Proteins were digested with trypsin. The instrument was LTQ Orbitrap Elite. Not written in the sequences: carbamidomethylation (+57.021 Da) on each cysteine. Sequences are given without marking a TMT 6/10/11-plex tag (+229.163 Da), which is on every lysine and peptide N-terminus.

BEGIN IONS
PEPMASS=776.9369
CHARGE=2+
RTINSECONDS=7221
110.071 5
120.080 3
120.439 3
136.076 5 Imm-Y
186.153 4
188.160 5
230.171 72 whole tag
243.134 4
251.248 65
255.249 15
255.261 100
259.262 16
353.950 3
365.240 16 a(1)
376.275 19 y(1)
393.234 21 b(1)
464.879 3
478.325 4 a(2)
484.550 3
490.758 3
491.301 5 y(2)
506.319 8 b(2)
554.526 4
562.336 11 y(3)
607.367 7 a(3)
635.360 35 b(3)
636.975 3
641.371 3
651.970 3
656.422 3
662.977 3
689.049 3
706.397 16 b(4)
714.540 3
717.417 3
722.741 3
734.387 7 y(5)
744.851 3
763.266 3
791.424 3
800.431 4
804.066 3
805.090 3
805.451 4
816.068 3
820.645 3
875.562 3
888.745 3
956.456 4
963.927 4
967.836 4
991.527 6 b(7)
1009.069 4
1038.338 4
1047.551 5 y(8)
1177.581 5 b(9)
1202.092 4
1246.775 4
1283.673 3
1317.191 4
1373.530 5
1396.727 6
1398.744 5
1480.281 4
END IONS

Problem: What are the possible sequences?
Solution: YLEALGDADK - 0.99

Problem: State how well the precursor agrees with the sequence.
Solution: The theoretical value, m/z 776.9348, yields a relative error of +2.7 ppm.

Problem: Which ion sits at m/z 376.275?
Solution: m/z 376.275 is assigned as y(1), that is, the last residue (K), charge 1+.

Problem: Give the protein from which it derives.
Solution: Stress-induced-phosphoprotein 1 (MGAL_10B006565, A0A8B6HJH3), residues 59 to 68.

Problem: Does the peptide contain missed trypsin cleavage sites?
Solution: Missed cleavages: none.